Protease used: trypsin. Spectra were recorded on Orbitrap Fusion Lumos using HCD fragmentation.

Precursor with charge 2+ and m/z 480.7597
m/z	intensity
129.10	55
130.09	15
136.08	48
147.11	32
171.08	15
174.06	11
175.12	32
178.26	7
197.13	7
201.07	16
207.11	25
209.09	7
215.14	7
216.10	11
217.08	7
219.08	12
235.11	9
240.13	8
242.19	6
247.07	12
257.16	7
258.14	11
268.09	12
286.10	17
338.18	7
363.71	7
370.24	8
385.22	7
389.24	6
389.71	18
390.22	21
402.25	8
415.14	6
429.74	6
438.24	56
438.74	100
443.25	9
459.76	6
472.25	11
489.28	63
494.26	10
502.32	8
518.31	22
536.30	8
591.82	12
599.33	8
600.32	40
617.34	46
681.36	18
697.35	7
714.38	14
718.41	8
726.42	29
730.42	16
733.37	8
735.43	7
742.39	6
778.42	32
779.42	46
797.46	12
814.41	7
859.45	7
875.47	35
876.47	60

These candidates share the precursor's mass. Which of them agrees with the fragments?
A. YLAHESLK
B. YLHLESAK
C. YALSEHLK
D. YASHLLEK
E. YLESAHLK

D = YASHLLEK.

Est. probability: 0.95
Peak annotations: 147.11 y1, 389.24 y3, 502.32 y4, 726.42 y6, 363.71 y6 2+, 797.46 y7, 235.11 b2, 814.41 b7, 129.10 y1-H2O, 130.09 y1-NH3, 258.14 y2-H2O, 207.11 a2, 472.25 parent-NH3 2+, 136.08 immonium Y